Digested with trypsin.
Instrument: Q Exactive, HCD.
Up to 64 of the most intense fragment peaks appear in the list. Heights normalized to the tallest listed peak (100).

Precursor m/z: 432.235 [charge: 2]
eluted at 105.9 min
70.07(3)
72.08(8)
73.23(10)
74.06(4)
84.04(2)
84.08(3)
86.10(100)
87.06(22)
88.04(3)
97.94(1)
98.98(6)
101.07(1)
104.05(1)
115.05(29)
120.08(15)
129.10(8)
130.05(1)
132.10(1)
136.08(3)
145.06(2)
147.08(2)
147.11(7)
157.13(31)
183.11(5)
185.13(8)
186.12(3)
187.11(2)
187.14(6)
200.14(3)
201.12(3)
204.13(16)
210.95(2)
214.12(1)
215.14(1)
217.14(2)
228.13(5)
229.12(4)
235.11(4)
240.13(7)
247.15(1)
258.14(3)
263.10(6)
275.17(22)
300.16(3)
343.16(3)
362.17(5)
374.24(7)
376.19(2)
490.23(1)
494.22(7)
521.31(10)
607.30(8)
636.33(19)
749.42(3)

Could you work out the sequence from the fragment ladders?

The precursor ion (m/z 432.235, charge 2+) has a neutral mass of 862.455 Da.

y fragments, read from the C-terminus, starting with one water and one proton (19.018):
y1 147.11: +128.09 = K
y2 204.13: +57.02 = G
y3 275.17: +71.04 = A
y4 374.24: +99.07 = V
y5 521.31: +147.07 = F
y6 636.33: +115.02 = D
y7 749.42: +113.09 = L/I
Spacing between the final y ion and MH+: 114.04 = tentatively N, or G + G

In the b series, reading runs from the N-terminus and begins at a proton (1.007):
b? 115.05: +114.04 = tentatively N, or G + G
b? 228.13: +113.08 = L/I
b? 343.16: +115.03 = D
b? 490.23: +147.07 = F

Putting the steps together: <114.04>LDFVAGK. This is not a full sequence. L stands for leucine or isoleucine, which have the same mass.

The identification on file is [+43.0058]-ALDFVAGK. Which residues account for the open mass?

Gap 114.04 -> [+43.0058]-A (114.043)
Calculated mass 862.455 Da; observed 862.455 Da.

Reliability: 0.90
Annotated peaks:
72.08 immonium V
84.08 immonium K-NH3
86.10 immonium L/I
87.06 a1+
88.04 immonium D
115.05 b1+
120.08 immonium F
129.10 y1-H2O+
147.11 y1+
186.12 y2-H2O+
187.11 y2-NH3+
200.14 a2+
201.12 int. LD-CO
204.13 y2+
228.13 b2+
229.12 int. LD
235.11 int. DF-CO
247.15 int. FV
258.14 y3-NH3+
263.10 int. DF
275.17 y3+
343.16 b3+
362.17 int. DFV
374.24 y4+
376.19 int. LDF
490.23 b4+
521.31 y5+
636.33 y6+
749.42 y7+